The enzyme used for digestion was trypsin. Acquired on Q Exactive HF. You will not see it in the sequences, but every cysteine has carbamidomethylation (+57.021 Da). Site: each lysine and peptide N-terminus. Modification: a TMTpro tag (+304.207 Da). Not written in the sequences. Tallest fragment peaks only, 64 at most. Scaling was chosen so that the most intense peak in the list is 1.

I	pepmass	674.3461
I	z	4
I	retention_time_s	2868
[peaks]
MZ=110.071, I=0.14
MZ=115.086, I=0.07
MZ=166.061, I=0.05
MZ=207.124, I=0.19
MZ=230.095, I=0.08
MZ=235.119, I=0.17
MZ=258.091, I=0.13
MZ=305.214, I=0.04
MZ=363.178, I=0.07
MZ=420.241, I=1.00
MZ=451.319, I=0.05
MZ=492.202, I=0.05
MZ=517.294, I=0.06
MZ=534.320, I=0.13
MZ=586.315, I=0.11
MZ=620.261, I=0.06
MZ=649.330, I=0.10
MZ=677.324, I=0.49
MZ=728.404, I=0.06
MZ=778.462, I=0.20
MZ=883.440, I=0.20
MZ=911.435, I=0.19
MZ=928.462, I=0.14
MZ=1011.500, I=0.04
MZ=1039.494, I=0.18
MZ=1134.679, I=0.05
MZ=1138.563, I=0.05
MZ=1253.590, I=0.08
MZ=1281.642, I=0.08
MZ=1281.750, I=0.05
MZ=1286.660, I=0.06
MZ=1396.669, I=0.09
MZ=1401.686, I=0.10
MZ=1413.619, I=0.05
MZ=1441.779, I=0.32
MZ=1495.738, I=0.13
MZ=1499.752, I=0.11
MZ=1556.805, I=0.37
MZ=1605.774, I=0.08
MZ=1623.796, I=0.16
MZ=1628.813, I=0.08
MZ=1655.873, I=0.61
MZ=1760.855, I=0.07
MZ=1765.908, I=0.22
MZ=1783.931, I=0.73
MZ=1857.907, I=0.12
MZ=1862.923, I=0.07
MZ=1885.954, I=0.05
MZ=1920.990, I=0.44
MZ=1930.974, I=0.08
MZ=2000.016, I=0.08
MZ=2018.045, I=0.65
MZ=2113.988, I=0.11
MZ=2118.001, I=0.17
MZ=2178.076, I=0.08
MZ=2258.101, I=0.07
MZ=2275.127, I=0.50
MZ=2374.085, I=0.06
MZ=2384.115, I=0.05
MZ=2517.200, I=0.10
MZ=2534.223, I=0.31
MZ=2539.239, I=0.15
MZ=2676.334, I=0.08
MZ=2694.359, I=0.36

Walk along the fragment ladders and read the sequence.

Precursor record: m/z 674.3461 | charge 4+ | neutral mass 2693.355 Da.

Beginning at water plus a proton (19.018), read the y ions from the C-terminus:
y1 451.319: +432.301 = K(+304.21)
y(n) 778.462: +327.143 = a stretch that the mass alone does not identify
y(n) 1134.679: +356.217 = a stretch that the mass alone does not identify
y(n) 1281.750: +147.071 = F
y(n) 1441.779: +160.029 = C(+57.02)
y(n) 1556.805: +115.026 = D
y(n) 1655.873: +99.068 = V
y(n) 1783.931: +128.058 = Q
y(n) 1920.990: +137.059 = H
y(n) 2018.045: +97.055 = P
y(n) 2178.076: +160.031 = C(+57.02)
y(n) 2275.127: +97.051 = P
MH+ - last y ion: 419.24 = D with the terminal +304.21

The b ions, taken from the N-terminus, build up from a proton (1.007):
b1 420.241: +419.234 = D with the terminal +304.21
b2 517.294: +97.053 = P
b3 677.324: +160.030 = C(+57.02)
b5 911.435: +234.111 = perhaps A + Y, or F + S, or H + P (order unknown)
b6 1039.494: +128.059 = Q
b7 1138.563: +99.069 = V
b8 1253.590: +115.027 = D
b9 1413.619: +160.029 = C(+57.02)

So far the sequence reads DPCPHQVDCF{356.217}{327.143}K, with masses in place of the unread parts.

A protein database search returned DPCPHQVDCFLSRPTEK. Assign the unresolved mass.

Gap 356.217 -> LSR (356.217)
Gap 327.143 -> PTE (327.143)
Calculated mass 2693.355 Da; observed 2693.355 Da.

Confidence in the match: near certain, 99%
Peak annotations: 420.241 (b1), 1783.931 (y12), 2018.045 (y14), 1655.873 (y11), 2275.127 (y16), 677.324 (b3), 1920.990 (y13), 1556.805 (y10), 2694.359 (p), 1441.779 (y9), 1765.908 (y12-H2O), 883.440 (a5), 778.462 (y4), 207.124 (internal PH-CO), 911.435 (b5), 1039.494 (b6), 235.119 (internal PH), 110.071 (Imm-H), 258.091 (internal PC), 649.330 (a3), 230.095 (internal PC-CO), 1253.590 (b8), 2178.076 (y15), 2000.016 (y14-H2O), 2258.101 (y16-NH3), 363.178 (internal PHQ), 517.294 (b2), 620.261 (internal PCPHQ), 451.319 (y1), 492.202 (internal PCPH), 1134.679 (y7), 1413.619 (b9), 1281.750 (y8), 1138.563 (b7), 305.214 (intact tag), 1011.500 (a6)